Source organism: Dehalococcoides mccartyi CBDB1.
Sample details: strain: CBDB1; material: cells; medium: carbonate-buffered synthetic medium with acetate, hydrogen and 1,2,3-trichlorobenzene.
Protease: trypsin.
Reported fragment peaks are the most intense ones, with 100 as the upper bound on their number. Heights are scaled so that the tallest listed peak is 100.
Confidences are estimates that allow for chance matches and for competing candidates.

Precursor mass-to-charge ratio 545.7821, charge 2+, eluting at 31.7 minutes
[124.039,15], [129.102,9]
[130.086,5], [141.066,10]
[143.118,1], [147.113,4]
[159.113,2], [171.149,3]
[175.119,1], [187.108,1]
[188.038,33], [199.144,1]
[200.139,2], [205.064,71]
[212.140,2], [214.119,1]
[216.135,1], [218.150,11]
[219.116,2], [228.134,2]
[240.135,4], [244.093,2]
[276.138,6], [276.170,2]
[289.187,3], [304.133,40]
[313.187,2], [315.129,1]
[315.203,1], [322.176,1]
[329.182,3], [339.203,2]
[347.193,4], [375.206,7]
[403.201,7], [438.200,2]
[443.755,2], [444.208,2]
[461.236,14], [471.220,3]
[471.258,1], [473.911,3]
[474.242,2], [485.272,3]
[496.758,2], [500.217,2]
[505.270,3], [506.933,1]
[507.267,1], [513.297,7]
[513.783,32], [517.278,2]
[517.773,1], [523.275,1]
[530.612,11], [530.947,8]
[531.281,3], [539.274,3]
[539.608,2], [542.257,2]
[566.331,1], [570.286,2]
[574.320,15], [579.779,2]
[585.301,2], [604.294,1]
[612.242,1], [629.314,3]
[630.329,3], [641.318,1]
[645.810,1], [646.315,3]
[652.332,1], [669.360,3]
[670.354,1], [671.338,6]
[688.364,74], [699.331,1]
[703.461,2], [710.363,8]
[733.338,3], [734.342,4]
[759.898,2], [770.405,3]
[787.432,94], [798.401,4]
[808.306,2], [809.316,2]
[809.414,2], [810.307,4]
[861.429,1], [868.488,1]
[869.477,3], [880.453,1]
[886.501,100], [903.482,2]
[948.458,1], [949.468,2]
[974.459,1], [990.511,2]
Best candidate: GM(+15.99)VVNLNEAK
Confidence: secure
Formula: C45H79N13O16S; Calculated monoisotopic mass: 1089.5488 Da; Observed mass: 1089.550 Da; Order not fixed by the main ion series: G1-M2
Peaks accounted for: 886.501: y8 | 787.432: y7 | 688.364: y6 | 205.064: b2 | 304.133: b3 | 513.783: p-CH4SO^2+ | 574.320: y5 | 461.236: y4 | 218.150: y2 | 141.066: b2-CH4SO | 129.102: y1-H2O | 375.206: a4 | 403.201: b4 | 276.138: a3 | 671.338: y6-NH3 | 130.086: y1-NH3 | 347.193: y3 | 147.113: y1 | 240.135: b3-CH4SO | 329.182: y3-H2O | 869.477: y8-NH3 | 171.149: int. VV-CO | 630.329: b6 | 770.405: y7-NH3 | 471.220: int. NLNE | 444.208: y4-NH3 | 200.139: y2-H2O | 313.187: int. VVN | 244.093: int. NE | 443.755: y8^2+ | 228.134: int. NL | 500.217: b5-NH3 | 809.414: b8-CH4SO | 339.203: b4-CH4SO | 315.129: int. NEA | 199.144: int. VV | 670.354: y6-H2O | 214.119: int. VN | 880.453: b9-CH4SO | 868.488: y8-H2O | 566.331: b6-CH4SO